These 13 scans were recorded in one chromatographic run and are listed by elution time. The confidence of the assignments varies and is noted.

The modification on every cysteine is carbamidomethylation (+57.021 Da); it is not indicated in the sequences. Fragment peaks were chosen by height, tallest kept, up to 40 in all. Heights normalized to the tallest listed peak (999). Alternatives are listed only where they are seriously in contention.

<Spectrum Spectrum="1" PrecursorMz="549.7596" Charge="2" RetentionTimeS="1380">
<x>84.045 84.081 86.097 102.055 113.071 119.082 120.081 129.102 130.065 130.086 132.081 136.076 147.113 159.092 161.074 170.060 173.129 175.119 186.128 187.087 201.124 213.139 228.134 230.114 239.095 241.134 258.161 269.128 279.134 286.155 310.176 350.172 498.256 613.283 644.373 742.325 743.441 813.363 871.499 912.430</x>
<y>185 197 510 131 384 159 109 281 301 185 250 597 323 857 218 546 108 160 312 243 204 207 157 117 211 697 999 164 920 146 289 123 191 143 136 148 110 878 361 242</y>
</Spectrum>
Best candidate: WVAEDSTYK
Match confidence: 0.99
Monoisotopic mass: 1097.5029 Da
Matched intensity: 46%
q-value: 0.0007
What each peak is: 258.161 a2, 813.363 y7, 159.092 imm. W, 136.076 imm. Y, 147.113 y1, 310.176 y2, 129.102 y1-H2O, 912.430 y8, 84.081 imm. K-NH3, 498.256 y4, 130.086 y1-NH3, 84.045 imm. E-H2O, 742.325 y6, 286.155 b2, 613.283 y5, 102.055 imm. E

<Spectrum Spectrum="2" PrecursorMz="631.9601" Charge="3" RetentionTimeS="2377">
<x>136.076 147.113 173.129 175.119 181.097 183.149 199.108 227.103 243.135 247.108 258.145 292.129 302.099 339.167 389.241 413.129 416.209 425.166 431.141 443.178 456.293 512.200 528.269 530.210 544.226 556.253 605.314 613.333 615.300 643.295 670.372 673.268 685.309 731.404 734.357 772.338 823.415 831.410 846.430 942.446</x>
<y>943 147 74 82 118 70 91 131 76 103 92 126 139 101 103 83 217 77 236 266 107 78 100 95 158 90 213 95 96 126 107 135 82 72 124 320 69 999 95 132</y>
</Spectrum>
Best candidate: VN(deam)GEEIEYQPESEIEK
Match confidence: 0.95
Monoisotopic mass: 1892.8527 Da
Matched intensity: 74%
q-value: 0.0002
What each peak is: 831.410 y7, 136.076 imm. Y, 772.338 b7, 443.178 internal PESE, 431.141 internal N(deam)GEE, 416.209 y7++, 605.314 y5, 147.113 y1, 302.099 internal N(deam)GE, 942.446 y8-NH3, 227.103 internal PE, 292.129 internal YQ, 643.295 b6, 734.357 y6, 389.241 y3, 615.300 a6, 530.210 b5, 258.145 y2-H2O, 199.108 internal PE-CO, 685.309 internal PESEIE, 512.200 b5-H2O, 243.135 internal EI

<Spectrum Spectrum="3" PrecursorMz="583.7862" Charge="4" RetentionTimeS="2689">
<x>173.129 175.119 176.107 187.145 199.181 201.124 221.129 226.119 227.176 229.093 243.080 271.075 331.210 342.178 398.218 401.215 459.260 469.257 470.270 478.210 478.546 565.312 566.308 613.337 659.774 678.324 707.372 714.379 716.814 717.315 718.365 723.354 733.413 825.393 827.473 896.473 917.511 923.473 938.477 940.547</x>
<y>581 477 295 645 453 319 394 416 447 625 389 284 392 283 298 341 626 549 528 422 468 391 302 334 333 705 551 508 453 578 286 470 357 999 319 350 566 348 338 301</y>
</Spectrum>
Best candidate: LFHAIPFAPQECEHYVNEK picked at isotope +3
Match confidence: 0.25
What each peak is: 717.315 y11++ iso1, 469.257 b4, 478.546 y11+++ iso1, 716.814 y11++, 478.210 y11+++, 659.774 y10-NH3++, 398.218 b3

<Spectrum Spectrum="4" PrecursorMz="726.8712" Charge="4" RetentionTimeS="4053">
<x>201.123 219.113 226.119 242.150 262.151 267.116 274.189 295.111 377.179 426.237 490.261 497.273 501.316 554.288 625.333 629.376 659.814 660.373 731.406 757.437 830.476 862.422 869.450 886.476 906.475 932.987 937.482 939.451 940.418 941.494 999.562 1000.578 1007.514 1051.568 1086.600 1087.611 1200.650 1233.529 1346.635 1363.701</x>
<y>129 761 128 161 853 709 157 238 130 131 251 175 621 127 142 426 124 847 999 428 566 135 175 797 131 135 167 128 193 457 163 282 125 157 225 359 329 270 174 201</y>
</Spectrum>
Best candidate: GAPVSAAASSGGSDALQLYNSIEQQGGIVR picked at isotope +1
Match confidence: 0.90
Monoisotopic mass: 2902.4421 Da
Matched intensity: 32%
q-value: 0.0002
What each peak is: 886.476 y8, 501.316 y5, 757.437 y7, 629.376 y6, 1087.611 y10 iso1, 1086.600 y10, 1363.701 y12, 869.450 y8-NH3, 497.273 internal PVSAAA, 999.562 y9, 274.189 y2, 625.333 b8, 426.237 internal PVSAA, 226.119 b3

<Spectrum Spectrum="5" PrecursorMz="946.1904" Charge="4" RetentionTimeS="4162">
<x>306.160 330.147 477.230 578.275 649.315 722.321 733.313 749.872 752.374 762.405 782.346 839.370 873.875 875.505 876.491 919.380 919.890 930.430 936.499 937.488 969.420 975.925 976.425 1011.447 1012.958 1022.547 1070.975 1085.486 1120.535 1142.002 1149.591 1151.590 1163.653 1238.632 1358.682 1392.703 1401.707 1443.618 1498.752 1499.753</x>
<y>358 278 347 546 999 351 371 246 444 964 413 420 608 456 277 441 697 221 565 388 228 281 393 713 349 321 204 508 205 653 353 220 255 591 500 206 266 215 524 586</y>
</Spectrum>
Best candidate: TSTPGHCIDAHSAEVNCLAFNPYSEFILATGSADK picked at isotope +1
Match confidence: 0.90
Monoisotopic mass: 3779.7196 Da
Matched intensity: 54%
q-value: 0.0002
What each peak is: 649.315 y7, 762.405 y8, 1011.447 b19++, 1142.002 b21++, 1238.632 y12, 1499.753 y14 iso1, 578.275 y6, 1498.752 y14, 919.380 b17++, 839.370 b16++, 782.346 b15++, 976.425 b18++ iso1, 477.230 y5, 1022.547 y10, 975.925 b18++, 1401.707 y13, 749.872 y14++, 969.420 b9, 1151.590 y11

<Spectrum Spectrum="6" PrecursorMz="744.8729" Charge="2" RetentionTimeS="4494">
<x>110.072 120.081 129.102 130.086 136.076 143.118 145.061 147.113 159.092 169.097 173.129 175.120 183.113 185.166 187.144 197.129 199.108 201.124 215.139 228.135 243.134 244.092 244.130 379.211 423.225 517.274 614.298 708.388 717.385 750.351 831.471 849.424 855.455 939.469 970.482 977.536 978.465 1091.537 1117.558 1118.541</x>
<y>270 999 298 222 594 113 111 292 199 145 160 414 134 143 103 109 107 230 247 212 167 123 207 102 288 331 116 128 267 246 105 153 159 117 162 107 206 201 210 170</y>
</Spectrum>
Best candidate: SGVQFDFATIFEK
Match confidence: 0.99
Monoisotopic mass: 1487.7296 Da
Matched intensity: 37%
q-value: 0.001
What each peak is: 120.081 imm. F, 129.102 y1-H2O, 147.113 y1, 423.225 y3, 130.086 y1-NH3, 1117.558 y9, 244.130 b3, 970.482 y8, 855.455 y7, 708.388 y6, 614.298 y10-H2O++, 145.061 b2

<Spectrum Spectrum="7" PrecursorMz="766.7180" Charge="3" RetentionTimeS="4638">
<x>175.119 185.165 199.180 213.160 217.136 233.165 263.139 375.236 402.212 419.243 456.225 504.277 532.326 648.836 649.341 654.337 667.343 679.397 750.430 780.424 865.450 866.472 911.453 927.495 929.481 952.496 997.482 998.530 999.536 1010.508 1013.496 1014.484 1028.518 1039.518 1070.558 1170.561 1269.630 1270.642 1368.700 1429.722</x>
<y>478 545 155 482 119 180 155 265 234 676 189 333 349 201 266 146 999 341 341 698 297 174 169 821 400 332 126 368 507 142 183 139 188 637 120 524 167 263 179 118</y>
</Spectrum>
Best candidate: QWLSQQTGVVMSSDAFLPFR picked at isotope +1
Match confidence: 0.99
Monoisotopic mass: 2296.1310 Da
Matched intensity: 40%
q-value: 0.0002
What each peak is: 419.243 y3, 1039.518 y9, 1170.561 y10, 175.119 y1, 532.326 y4, 750.430 y6, 679.397 y5, 952.496 y8, 865.450 y7, 1270.642 y11 iso1, 402.212 y3-NH3, 1028.518 b9, 1368.700 y12, 1269.630 y11, 1010.508 b9-H2O

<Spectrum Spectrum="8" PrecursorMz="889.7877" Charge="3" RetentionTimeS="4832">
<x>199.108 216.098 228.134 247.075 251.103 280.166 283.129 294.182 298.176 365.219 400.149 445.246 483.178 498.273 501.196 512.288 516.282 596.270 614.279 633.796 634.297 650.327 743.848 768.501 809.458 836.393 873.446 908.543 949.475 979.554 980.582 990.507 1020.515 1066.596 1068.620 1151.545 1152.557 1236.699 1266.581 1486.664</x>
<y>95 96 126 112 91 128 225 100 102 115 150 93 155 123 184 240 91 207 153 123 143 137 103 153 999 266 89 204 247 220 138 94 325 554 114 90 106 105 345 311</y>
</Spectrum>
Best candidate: INVDHAGELAMDYGISAVPTVFAFK picked at isotope +2
Match confidence: 0.99
Monoisotopic mass: 2664.3258 Da
Matched intensity: 69%
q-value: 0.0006
What each peak is: 809.458 y7, 1066.596 y10, 1266.581 b12, 1020.515 b10, 1486.664 b14, 836.393 b8, 949.475 b9, 512.288 y4, 979.554 y9, 634.297 b12++ iso1, 650.327 b6, 280.166 internal VPT-H2O, 228.134 b2, 633.796 b12++, 365.219 y3, 247.075 internal MD, 1152.557 b11 iso1, 1236.699 y12, 298.176 internal VPT, 294.182 y2, 199.108 internal PT, 445.246 internal PTVF, 516.282 internal PTVFA, 1151.545 b11

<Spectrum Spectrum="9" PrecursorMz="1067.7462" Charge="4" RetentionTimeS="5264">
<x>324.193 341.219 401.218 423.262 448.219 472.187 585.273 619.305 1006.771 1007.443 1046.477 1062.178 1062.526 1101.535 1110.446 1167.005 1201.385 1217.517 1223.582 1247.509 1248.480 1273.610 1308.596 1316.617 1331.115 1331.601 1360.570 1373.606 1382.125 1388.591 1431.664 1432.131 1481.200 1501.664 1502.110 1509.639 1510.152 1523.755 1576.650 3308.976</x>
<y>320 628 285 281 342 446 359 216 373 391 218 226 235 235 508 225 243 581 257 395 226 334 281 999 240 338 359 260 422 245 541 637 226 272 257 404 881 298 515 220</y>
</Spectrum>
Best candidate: ALSFVANSFGGVVPEMNLTNDDAEVLSEIHNECMQWDK picked at isotope +1
Match confidence: 0.55
What each peak is: 1510.152 y25++ iso1, 1217.517 y20++, 1576.650 y12, 1110.446 y8, 472.187 internal PEMN, 1509.639 y25++, 1247.509 y9, 1006.771 y25+++, 585.273 internal PEMNL, 1360.570 y10, 448.219 y3, 401.218 b4-H2O, 1167.005 y19++

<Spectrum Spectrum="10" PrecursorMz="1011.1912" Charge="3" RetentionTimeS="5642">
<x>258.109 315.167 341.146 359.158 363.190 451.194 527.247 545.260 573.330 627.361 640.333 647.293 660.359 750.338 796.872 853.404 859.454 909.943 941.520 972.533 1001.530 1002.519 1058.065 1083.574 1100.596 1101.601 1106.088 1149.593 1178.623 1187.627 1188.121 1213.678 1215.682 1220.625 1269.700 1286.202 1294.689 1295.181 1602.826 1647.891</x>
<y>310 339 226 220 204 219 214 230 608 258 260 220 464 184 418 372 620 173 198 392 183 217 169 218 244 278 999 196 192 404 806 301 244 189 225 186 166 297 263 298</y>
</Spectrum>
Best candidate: SVQETLYPSEHIADLLIQLAQSPLSEK + a sodium ion in place of a proton (+21.982 Da) (site open)
Match confidence: 0.90
What each peak is: 1106.088 y20++, 1188.121 y21++ iso1, 859.454 y8, 573.330 y5, 660.359 y6, 796.872 b14++, 1187.627 y21++, 972.533 y9, 853.404 b15++, 315.167 b3, 258.109 internal QE, 1213.678 y11, 1647.891 y15, 1295.181 y23++ iso1, 1101.601 y10 iso1, 640.333 b6-H2O, 1100.596 y10, 545.260 b5, 341.146 internal QET-H2O, 359.158 internal QET, 451.194 internal PSEH, 1083.574 y10-NH3, 527.247 b5-H2O, 363.190 y3, 1178.623 y21-H2O++, 909.943 b16++, 1294.689 y23++

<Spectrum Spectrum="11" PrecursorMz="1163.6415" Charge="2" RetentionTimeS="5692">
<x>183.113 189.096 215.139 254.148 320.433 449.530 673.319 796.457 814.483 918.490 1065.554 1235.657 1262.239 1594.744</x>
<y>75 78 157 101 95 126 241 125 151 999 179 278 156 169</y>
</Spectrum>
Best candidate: TIISAQSLLYGLFPPSLYDVK picked at isotope +1
Match confidence: 0.90
Monoisotopic mass: 2324.2668 Da
Matched intensity: 73%
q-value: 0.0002
What each peak is: 918.490 y8, 1235.657 y11, 673.319 internal PPSLYD, 1065.554 y9, 215.139 b2, 814.483 b8, 796.457 b8-H2O

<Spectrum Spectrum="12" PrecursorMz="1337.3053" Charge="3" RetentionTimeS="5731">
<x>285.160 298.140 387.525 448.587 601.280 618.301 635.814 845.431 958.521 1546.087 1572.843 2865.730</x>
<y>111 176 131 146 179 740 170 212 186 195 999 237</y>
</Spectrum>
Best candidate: QFEWSPTSTVLAYYSECTDAVPAEFGLLQVPSMQR picked at isotope +2
Match confidence: 0.60
What each peak is: 1572.843 y14, 618.301 y5, 845.431 y7, 958.521 y8, 601.280 y5-NH3, 298.140 internal PAE

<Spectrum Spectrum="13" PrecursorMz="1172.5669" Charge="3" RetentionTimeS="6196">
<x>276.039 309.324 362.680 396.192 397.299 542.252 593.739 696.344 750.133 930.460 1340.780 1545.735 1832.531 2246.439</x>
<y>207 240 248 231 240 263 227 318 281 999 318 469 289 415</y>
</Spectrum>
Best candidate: ETPVDATPQIIN(deam)LYDDAICENLVSFYDLSAK
Match confidence: 0.40
Also possible: ETPVDATPQ(deam)IINLYDDAICENLVSFYDLSAK (confidence 0.10); ETPVDATPQIINLYDDAICENLVSFYDLSAK picked at isotope +1 (confidence 0.05)
What each peak is for the leading candidate: 930.460 y8, 1545.735 y13, 696.344 y6, 542.252 b5

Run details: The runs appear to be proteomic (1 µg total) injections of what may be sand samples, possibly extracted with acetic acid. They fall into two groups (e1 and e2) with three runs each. The protease used was trypsin. Note that fragmentation was by HCD.